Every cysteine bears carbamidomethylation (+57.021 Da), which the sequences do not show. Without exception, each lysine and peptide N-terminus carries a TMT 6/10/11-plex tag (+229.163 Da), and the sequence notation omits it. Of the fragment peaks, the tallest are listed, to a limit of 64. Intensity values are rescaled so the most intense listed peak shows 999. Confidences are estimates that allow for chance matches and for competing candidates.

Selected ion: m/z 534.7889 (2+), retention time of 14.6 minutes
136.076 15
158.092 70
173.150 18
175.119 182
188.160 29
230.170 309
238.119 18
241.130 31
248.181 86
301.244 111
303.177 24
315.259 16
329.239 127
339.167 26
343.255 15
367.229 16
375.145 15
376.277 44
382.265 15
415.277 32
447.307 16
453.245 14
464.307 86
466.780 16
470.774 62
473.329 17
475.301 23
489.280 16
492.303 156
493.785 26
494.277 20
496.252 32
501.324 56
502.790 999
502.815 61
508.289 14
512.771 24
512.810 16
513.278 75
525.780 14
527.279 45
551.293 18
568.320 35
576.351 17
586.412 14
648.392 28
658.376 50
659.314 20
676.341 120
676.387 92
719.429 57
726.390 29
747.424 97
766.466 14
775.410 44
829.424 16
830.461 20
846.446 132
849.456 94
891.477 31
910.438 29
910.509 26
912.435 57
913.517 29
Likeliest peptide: VYPSAM(ox)R
Match probability: 99%
Other possibilities: n/a
Modifications: oxidation on M6 | Calculated mass: 1067.5637 Da | Mass error: -0.4 ppm | Intensity explained: 64% | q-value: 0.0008 | Observed mass: 1067.563 Da
Assigned peaks:
136.076 15 imm(Y)
158.092 70 y1-NH3
173.150 18 ?
175.119 182 y1
188.160 29 ?
230.170 309 intact tag
238.119 18 ?
241.130 31 ?
248.181 86 ?
301.244 111 a1
303.177 24 ?
315.259 16 ?
329.239 127 b1
339.167 26 ?
343.255 15 ?
367.229 16 ?
375.145 15 ?
376.277 44 ?
382.265 15 ?
415.277 32 ?
447.307 16 ?
453.245 14 ?
464.307 86 a2
466.780 16 ?
470.774 62 ?
473.329 17 ?
475.301 23 ?
489.280 16 ?
492.303 156 b2
493.785 26 ?
494.277 20 ?
496.252 32 ?
501.324 56 ?
502.790 999 prec-CH4SO^2
502.815 61 ?
508.289 14 ?
512.771 24 ?
512.810 16 ?
513.278 75 y5-CH4SO
525.780 14 prec-H2O^2
527.279 45 ?
551.293 18 ?
568.320 35 ?
576.351 17 ?
586.412 14 ?
648.392 28 a4
658.376 50 b4-H2O
659.314 20 ?
676.341 120 y6-CH4SO
676.387 92 b4
719.429 57 a5
726.390 29 ?
747.424 97 b5
766.466 14 ?
775.410 44 ?
829.424 16 ?
830.461 20 b6-CH4SO
846.446 132 ?
849.456 94 ?
891.477 31 ?
910.438 29 ?
910.509 26 ?
912.435 57 ?
913.517 29 ?

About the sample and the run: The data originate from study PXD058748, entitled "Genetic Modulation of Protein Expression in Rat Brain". Species: Rattus norvegicus. Experimental condition: material: whole brain. The digest was prepared with trypsin. Recorded with HCD fragmentation (instrument: Orbitrap Fusion).